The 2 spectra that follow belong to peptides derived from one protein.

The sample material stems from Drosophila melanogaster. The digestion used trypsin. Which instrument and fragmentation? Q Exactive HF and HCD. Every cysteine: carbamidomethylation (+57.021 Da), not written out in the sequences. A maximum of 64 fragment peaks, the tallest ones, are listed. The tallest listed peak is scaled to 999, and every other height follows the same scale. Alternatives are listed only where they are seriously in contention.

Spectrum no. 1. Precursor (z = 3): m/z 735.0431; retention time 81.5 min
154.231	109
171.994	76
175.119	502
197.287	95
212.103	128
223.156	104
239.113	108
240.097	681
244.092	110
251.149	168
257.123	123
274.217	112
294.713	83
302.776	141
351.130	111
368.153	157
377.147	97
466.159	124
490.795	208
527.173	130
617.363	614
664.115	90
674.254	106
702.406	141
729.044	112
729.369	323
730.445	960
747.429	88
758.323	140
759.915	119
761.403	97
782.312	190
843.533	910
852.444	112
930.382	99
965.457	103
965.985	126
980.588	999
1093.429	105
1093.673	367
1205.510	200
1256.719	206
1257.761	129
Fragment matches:
175.119 → y1
223.156 → LH-CO internal
239.113 → b2-H2O
240.097 → b2-NH3
244.092 → QD internal
251.149 → LH internal
257.123 → b2
368.153 → b3-NH3
377.147 → NDF internal
490.795 → y8^2
617.363 → y5
702.406 → y11^2
729.044 → p-H2O^3
729.369 → p-NH3^3
730.445 → y6
759.915 → y12^2
782.312 → b7-H2O
843.533 → y7
852.444 → y14^2
980.588 → y8
1093.429 → b9-NH3
1093.673 → y9
1205.510 → b10-H2O
1256.719 → y10
Top candidate: QQQDANDFYLHLLTLLDR (99%)

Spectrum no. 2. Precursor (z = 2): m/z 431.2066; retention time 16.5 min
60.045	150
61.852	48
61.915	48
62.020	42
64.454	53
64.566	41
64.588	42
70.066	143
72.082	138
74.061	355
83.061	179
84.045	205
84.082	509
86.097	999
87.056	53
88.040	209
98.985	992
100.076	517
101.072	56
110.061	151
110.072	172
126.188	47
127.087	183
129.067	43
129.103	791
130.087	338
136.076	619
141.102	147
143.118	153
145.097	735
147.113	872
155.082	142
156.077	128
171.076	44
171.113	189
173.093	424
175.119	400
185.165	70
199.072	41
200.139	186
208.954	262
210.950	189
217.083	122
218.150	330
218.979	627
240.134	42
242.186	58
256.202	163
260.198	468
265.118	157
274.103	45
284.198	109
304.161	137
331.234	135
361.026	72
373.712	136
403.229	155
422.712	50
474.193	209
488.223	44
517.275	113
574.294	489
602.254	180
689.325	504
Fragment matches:
72.082 → imm V
74.061 → imm T
84.045 → imm E-H2O
87.056 → imm N
88.040 → imm D
145.097 → a2
155.082 → b2-H2O
173.093 → b2
175.119 → y1
274.103 → TDG internal
304.161 → y2
403.229 → y3
517.275 → y4
574.294 → y5
689.325 → y6
Top candidate: ATDGNVER (99%)

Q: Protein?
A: Ubiquitin carboxyl-terminal hydrolase (Usp5, Q9VZU7).

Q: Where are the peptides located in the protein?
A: QQQDANDFYLHLLTLLDR (432-449), ATDGNVER (720-727).

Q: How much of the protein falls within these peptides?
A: 3% of the sequence (26 out of 827 residues).